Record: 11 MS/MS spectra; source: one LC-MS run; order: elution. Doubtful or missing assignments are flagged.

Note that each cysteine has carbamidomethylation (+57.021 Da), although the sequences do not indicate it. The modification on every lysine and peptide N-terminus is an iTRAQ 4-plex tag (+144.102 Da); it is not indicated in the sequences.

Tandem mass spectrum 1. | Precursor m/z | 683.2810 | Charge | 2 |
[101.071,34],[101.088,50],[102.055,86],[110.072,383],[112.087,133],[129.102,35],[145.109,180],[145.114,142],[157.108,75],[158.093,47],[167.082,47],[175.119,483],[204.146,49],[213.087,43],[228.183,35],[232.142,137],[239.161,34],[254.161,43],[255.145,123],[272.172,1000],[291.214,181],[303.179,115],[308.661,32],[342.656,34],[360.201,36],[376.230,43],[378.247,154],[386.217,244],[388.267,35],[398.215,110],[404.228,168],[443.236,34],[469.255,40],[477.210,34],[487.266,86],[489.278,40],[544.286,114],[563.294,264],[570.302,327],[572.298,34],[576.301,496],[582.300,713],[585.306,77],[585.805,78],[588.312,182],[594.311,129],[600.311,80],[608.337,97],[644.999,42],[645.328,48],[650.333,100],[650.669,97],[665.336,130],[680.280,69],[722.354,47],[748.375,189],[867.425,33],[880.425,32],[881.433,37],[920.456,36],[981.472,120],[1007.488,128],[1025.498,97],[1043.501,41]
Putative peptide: SATTT(+79.97)PSGS(+79.97)PR (leaning, 70%) / SATT(+79.97)TPSGS(+79.97)PR (doubtful, 20%) / SAT(+79.97)TTPSGS(+79.97)PR (doubtful, 5%)
What each peak is under the best match: 112.087 immonium R-NH3; 145.109 whole tag; 157.108 y1-H2O; 158.093 y1-NH3; 175.119 y1; 204.146 a1; 232.142 b1; 254.161 y2-H2O; 255.145 y2-NH3; 272.172 y2; 303.179 b2; 376.230 a3; 386.217 b3-H2O; 398.215 y4-H3PO4; 404.228 b3; 487.266 b4-H2O; 582.300 y6-H3PO4; 588.312 b5-H3PO4; 680.280 y6

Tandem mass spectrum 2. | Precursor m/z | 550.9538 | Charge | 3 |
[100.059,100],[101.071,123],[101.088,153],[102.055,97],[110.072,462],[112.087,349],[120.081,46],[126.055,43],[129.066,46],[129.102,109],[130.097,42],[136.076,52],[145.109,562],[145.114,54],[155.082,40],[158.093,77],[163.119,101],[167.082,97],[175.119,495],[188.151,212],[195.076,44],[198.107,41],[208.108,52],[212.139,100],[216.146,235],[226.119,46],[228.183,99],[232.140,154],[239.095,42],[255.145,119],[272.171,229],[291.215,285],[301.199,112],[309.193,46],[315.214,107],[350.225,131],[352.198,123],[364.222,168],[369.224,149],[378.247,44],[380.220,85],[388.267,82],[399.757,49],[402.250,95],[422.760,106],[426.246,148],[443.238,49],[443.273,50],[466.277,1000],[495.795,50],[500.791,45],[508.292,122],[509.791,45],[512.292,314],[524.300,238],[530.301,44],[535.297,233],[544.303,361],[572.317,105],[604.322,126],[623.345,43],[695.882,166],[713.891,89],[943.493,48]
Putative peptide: AVQEKSSS(+79.97)PPPR (confident, 98%)
Calculated monoisotopic mass: 1649.8382 Da
Share of listed intensity explained: 55%
What each peak is: 101.071 immonium Q; 102.055 immonium E; 112.087 immonium R-NH3; 145.109 whole tag; 158.093 y1-NH3; 175.119 y1; 188.151 a1; 216.146 b1; 255.145 y2-NH3; 272.171 y2; 315.214 b2; 352.198 y3-NH3; 369.224 y3; 402.250 internal EK; 422.760 b5²⁺; 426.246 b3-NH3; 443.273 b3; 466.277 y4; 500.791 b7-H2O²⁺; 509.791 b7²⁺; 535.297 y5-H3PO4; 544.303 b8-H3PO4²⁺; 572.317 b4

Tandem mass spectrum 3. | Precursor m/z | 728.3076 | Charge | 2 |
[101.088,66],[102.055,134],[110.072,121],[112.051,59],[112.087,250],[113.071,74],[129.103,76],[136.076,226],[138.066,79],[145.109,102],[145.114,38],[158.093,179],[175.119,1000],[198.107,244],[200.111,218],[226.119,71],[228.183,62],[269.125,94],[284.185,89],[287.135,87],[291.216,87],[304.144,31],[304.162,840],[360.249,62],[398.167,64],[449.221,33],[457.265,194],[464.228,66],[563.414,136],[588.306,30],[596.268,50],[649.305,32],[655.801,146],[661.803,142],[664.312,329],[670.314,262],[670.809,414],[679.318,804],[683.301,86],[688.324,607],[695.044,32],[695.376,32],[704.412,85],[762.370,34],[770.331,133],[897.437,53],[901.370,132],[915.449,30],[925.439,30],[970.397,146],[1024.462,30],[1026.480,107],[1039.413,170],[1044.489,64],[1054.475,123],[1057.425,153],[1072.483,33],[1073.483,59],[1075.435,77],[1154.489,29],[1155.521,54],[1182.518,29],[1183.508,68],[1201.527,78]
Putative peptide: RSS(+79.97)MSSYEER (fairly confident, 90%) / RS(+79.97)SMSSYEER (doubtful, 5%)
Calculated monoisotopic mass: 1454.5983 Da
Share of listed intensity explained: 51%
What each peak is under the best match: 102.055 immonium E; 112.087 immonium R-NH3; 136.076 immonium Y; 145.109 whole tag; 158.093 y1-NH3; 175.119 y1; 287.135 y2-NH3; 304.162 y2; 360.249 a2; 457.265 b3-H3PO4; 588.306 b4-H3PO4; 596.268 y4; 679.318 precursor-H3PO4²⁺; 683.301 y5; 762.370 b6-H3PO4; 770.331 y6; 901.370 y7; 925.439 b7-H3PO4; 970.397 y8-H3PO4; 1054.475 b8-H3PO4; 1057.425 y9-H3PO4; 1183.508 b9-H3PO4

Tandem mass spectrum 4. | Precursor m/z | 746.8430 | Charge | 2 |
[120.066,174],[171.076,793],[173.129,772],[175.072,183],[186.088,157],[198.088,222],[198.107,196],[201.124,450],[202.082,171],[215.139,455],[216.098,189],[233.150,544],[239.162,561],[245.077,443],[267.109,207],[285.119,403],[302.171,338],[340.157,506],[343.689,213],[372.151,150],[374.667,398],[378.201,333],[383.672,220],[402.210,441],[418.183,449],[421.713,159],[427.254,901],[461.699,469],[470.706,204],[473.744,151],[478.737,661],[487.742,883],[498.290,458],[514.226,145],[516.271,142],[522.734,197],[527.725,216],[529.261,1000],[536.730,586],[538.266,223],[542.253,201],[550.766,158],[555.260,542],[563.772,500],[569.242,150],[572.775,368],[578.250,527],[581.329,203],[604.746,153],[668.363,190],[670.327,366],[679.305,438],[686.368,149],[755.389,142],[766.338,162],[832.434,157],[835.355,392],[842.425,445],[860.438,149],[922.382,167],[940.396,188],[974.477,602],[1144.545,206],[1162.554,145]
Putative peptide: NQDRPS(+79.97)LS(+79.97)K (leaning, 80%)
What each peak is: 378.201 b5²⁺; 418.183 y5²⁺; 461.699 b6²⁺; 755.389 b5; 835.355 y5; 922.382 b6

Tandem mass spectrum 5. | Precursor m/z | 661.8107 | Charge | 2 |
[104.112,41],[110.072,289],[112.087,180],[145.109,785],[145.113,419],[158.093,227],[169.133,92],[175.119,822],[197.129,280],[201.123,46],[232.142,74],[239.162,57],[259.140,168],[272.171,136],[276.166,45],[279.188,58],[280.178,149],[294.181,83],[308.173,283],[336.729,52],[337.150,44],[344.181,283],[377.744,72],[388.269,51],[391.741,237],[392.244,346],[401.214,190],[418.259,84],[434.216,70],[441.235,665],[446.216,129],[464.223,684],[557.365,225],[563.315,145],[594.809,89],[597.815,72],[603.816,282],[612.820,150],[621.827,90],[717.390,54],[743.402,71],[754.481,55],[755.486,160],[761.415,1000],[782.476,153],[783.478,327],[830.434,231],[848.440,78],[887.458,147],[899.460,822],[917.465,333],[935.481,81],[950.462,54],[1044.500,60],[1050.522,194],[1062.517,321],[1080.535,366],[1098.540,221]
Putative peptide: YSS(+79.97)PTVSTTR (fairly confident, 90%) / YS(+79.97)SPTVSTTR (doubtful, 5%)
Calculated monoisotopic mass: 1321.6037 Da
Share of listed intensity explained: 42%
What each peak is under the best match: 112.087 immonium R-NH3; 145.109 whole tag; 158.093 y1-NH3; 175.119 y1; 259.140 y2-NH3; 276.166 y2; 280.178 a1; 308.173 b1; 464.223 b3-H3PO4; 563.315 y5; 612.820 precursor-H3PO4²⁺; 743.402 y7-H2O; 761.415 y7; 830.434 y8-H3PO4; 917.465 y9-H3PO4; 1050.522 b9-H3PO4

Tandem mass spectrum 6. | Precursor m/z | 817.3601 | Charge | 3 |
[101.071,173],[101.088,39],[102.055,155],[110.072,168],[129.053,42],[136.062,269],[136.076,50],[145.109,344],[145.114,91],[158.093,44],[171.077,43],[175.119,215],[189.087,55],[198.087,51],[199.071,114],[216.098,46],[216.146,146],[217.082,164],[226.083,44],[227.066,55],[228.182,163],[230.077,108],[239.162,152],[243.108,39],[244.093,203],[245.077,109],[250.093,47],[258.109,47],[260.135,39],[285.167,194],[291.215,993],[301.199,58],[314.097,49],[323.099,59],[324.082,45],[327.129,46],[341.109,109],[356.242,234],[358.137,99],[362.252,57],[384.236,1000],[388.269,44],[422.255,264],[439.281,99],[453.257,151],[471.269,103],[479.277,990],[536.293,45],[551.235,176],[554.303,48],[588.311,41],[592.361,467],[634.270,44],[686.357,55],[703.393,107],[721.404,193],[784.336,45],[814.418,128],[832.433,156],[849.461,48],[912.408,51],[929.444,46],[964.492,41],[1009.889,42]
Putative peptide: AS(+79.97)VSTNQDTDENDQELGMK (confident, 99%)
Calculated monoisotopic mass: 2449.0560 Da
Share of listed intensity explained: 73%
What each peak is: 101.071 immonium Q; 102.055 immonium E; 145.109 whole tag; 171.077 internal ST-H2O; 189.087 internal ST; 198.087 internal TN-H2O; 199.071 internal DT-H2O; 216.098 internal TN; 216.146 b1; 217.082 internal DT; 227.066 internal DE-H2O; 230.077 internal ND; 243.108 internal NQ; 244.093 internal QD; 245.077 internal DE; 258.109 internal QE; 285.167 b2-H3PO4; 291.215 y1; 358.137 internal NQD; 384.236 b3-H3PO4; 422.255 y2; 471.269 b4-H3PO4; 479.277 y3; 551.235 b4-H2O; 592.361 y4; 686.357 b6-H3PO4; 703.393 y5-H2O; 721.404 y5; 784.336 b6; 814.418 b7-H3PO4; 832.433 y6-NH3; 849.461 y6; 929.444 b8-H3PO4; 964.492 y7

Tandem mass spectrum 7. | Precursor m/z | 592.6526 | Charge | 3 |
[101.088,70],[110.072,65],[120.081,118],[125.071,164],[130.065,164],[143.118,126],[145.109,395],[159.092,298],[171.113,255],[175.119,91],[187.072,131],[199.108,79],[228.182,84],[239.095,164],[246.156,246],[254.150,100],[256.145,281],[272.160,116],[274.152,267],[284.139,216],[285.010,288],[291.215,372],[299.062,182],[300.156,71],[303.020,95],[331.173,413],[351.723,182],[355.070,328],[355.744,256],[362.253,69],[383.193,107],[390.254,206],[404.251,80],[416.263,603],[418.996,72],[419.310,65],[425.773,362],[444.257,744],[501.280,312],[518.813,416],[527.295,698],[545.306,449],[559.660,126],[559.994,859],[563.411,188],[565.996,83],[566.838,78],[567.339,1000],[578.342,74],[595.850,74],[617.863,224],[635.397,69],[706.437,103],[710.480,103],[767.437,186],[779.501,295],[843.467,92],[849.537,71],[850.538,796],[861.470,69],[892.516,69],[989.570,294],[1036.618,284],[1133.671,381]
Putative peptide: EGITPWAS(+79.97)FKK (confident, 99%)
Calculated monoisotopic mass: 1774.9384 Da
Share of listed intensity explained: 73%
What each peak is: 120.081 immonium F; 143.118 internal GI-CO; 145.109 whole tag; 159.092 immonium W; 171.113 internal GI; 199.108 internal TP; 246.156 a1; 254.150 internal GIT-H2O; 256.145 internal PW-CO; 272.160 internal GIT; 274.152 b1; 284.139 internal PW; 291.215 y1; 331.173 b2; 355.744 y3²⁺; 390.254 y4-H3PO4²⁺; 416.263 a3; 425.773 y5-H3PO4²⁺; 444.257 b3; 518.813 y6-H3PO4²⁺; 527.295 b4-H2O; 545.306 b4; 559.994 precursor-H3PO4³⁺; 563.411 y2; 567.339 y7-H3PO4²⁺; 617.863 y8-H3PO4²⁺; 710.480 y3; 779.501 y4-H3PO4; 850.538 y5-H3PO4; 1036.618 y6-H3PO4; 1133.671 y7-H3PO4

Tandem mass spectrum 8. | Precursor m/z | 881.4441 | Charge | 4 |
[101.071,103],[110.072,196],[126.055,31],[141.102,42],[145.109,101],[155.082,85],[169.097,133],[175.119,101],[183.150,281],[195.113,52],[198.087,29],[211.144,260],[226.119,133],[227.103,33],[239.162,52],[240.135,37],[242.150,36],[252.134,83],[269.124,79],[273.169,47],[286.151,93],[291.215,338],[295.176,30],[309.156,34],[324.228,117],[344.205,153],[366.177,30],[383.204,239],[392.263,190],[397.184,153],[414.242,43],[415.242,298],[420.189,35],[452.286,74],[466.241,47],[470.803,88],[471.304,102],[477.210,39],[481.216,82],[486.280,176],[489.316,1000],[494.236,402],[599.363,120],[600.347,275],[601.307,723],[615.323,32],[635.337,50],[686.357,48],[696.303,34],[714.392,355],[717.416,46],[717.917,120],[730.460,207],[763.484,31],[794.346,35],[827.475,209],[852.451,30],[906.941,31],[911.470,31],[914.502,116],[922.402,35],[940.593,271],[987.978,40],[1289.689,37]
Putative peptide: GAAAADLLSSS(+79.97)PESQHGGTQPPGGGQPLLQPTK (tentative, 60%) / GAAAADLLSS(+79.97)SPESQHGGTQPPGGGQPLLQPTK (doubtful, 15%) / GAAAADLLSSSPES(+79.97)QHGGTQPPGGGQPLLQPTK (doubtful, 10%) / GAAAADLLSSSPESQHGGT(+79.97)QPPGGGQPLLQPTK (doubtful, 5%)
What each peak is under the best match: 101.071 immonium Q; 110.072 immonium H; 145.109 whole tag; 155.082 internal PG; 183.150 internal PL-CO; 195.113 internal PP; 211.144 internal PL; 226.119 internal QP; 227.103 internal PE; 242.150 internal LQ; 252.134 internal PPG; 269.124 internal PGGG; 273.169 b2; 291.215 y1; 309.156 internal PPGG; 324.228 internal PLL; 344.205 b3; 366.177 internal PPGGG; 392.263 y2; 397.184 internal PGGGQ; 415.242 b4; 452.286 internal QPLL; 470.803 y7²⁺; 471.304 y3-H2O; 486.280 b5; 489.316 y3; 494.236 internal PPGGGQ; 599.363 y4-H2O; 600.347 y4-NH3; 601.307 b6; 714.392 b7; 717.416 y13²⁺; 730.460 y5; 827.475 b8; 914.502 b9; 922.402 b18-NH3²⁺; 940.593 y7

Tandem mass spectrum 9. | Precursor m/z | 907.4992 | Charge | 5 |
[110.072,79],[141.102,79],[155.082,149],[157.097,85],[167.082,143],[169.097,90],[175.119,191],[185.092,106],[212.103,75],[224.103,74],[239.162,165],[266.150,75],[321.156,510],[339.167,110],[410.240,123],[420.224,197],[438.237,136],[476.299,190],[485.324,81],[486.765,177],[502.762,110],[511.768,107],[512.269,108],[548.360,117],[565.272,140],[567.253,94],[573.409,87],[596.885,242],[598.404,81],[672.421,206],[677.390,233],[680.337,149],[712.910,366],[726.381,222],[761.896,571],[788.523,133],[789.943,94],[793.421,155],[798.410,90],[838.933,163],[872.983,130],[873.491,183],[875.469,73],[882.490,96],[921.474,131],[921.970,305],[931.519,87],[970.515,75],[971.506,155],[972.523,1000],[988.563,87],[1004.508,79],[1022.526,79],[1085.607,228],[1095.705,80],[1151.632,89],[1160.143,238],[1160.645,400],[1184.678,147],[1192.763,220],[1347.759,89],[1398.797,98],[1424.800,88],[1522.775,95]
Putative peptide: KRPESVGS(+79.97)LEAPGPSVIAAPPSGGGNLLQTLVLPPSKEDR (tentative, 60%) / KRPES(+79.97)VGSLEAPGPSVIAAPPSGGGNLLQTLVLPPSKEDR (doubtful, 30%)
What each peak is under the best match: 141.102 internal AP-CO; 155.082 internal PG; 157.097 internal VG; 167.082 internal PS-H2O; 169.097 internal AP; 175.119 y1; 185.092 internal PS; 266.150 internal APP; 339.167 internal PGPS; 438.237 y6²⁺; 486.765 y7²⁺; 573.409 b2; 677.390 b10-H3PO4²⁺; 712.910 b11-H3PO4²⁺; 726.381 b10²⁺; 761.896 b11²⁺; 789.943 b13-H3PO4²⁺; 798.410 internal PPSKED; 838.933 b13²⁺; 875.469 y6; 921.970 b15-H2O²⁺; 931.519 b16-H3PO4²⁺; 971.506 b16-H2O²⁺; 972.523 y7; 1085.607 y8; 1151.632 y21-NH3²⁺; 1160.143 y21²⁺; 1160.645 y21²⁺ iso1; 1184.678 y9; 1398.797 y11; 1424.800 b11-H3PO4; 1522.775 b11

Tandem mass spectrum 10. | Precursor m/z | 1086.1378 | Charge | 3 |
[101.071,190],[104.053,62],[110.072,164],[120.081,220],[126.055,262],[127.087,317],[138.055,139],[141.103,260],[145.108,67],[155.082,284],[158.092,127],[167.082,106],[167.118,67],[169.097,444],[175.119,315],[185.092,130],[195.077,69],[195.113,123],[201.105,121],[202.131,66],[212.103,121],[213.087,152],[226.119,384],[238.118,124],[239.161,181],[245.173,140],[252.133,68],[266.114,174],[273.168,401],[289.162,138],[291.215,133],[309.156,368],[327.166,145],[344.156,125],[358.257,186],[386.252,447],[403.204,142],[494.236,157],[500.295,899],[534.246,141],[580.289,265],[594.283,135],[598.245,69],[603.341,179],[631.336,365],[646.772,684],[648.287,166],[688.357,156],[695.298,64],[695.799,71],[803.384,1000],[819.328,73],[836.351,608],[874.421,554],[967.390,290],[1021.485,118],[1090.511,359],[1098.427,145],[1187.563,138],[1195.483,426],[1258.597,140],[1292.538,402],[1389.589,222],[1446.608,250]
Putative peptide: GAINMGDAFS(+79.97)PAPAGTQGPPPMMGMNMNNR (confident, 99%)
Calculated monoisotopic mass: 3255.3915 Da
Share of listed intensity explained: 81%
What each peak is: 101.071 immonium Q; 104.053 immonium M; 120.081 immonium F; 127.087 internal GP-CO; 141.103 internal PA-CO; 145.108 whole tag; 155.082 internal GP; 158.092 y1-NH3; 167.118 internal PP-CO; 169.097 internal PA; 175.119 y1; 195.113 internal PP; 202.131 b1; 226.119 internal PAG; 245.173 a2; 252.133 internal GPP; 273.168 b2; 289.162 y2; 327.166 internal PAGT; 344.156 internal GTQG; 358.257 a3; 386.252 b3; 403.204 y3; 500.295 b4; 534.246 y4; 598.245 y10²⁺; 603.341 a5; 631.336 b5; 646.772 y11²⁺; 648.287 y5; 688.357 b6; 695.298 y12²⁺; 695.799 y12²⁺ iso1; 803.384 b7; 819.328 y7-NH3; 836.351 y7; 874.421 b8; 967.390 y8; 1021.485 b9; 1090.511 b10-H3PO4; 1098.427 y9; 1187.563 b11-H3PO4; 1195.483 y10; 1258.597 b12-H3PO4; 1292.538 y11; 1389.589 y12; 1446.608 y13

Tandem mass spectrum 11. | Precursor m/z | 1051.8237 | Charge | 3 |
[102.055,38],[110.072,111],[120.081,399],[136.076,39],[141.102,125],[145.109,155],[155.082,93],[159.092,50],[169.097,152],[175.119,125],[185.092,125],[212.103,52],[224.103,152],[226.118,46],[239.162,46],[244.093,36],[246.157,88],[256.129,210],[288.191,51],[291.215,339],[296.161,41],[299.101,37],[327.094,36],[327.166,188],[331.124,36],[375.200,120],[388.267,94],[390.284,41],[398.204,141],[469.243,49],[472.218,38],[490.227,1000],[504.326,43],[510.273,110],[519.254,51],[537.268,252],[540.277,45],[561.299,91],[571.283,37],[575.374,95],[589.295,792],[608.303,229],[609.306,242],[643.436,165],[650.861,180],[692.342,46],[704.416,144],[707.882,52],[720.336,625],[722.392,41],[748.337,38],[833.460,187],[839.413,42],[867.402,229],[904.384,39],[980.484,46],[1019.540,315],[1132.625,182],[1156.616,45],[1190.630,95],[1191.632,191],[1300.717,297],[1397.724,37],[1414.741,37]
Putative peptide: TEDVMFIS(+79.97)DNESFNPALWEEQRK (leaning, 75%) / TEDVMFISDNES(+79.97)FNPALWEEQRK (doubtful, 20%)
What each peak is under the best match: 102.055 immonium E; 120.081 immonium F; 141.102 internal PA-CO; 145.109 whole tag; 159.092 immonium W; 169.097 internal PA; 212.103 internal NP; 244.093 internal NE; 246.157 b1; 288.191 y3²⁺; 291.215 y1; 331.124 internal NES; 375.200 b2; 472.218 b3-H2O; 490.227 b3; 510.273 y6²⁺; 561.299 a4; 571.283 b4-H2O; 575.374 y3; 589.295 b4; 650.861 y9²⁺; 692.342 a5; 704.416 y4; 707.882 y10²⁺; 720.336 b5; 833.460 y5; 839.413 a6; 867.402 b6; 980.484 b7; 1019.540 y6; 1132.625 y7; 1300.717 y9; 1397.724 y10-NH3

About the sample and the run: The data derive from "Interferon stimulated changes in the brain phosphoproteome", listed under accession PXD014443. The sample was taken from Mus musculus. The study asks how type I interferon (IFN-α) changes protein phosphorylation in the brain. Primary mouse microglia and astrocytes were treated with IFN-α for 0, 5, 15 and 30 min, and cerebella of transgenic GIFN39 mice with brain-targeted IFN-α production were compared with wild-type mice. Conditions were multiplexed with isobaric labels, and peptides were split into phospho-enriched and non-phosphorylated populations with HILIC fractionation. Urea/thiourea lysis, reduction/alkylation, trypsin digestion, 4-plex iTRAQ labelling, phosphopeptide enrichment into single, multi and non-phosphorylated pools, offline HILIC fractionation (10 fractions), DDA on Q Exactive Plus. Experimental condition: material: primary astrocytes; extract: singly phosphorylated peptides; fraction: 2. The proteins underwent trypsin digestion.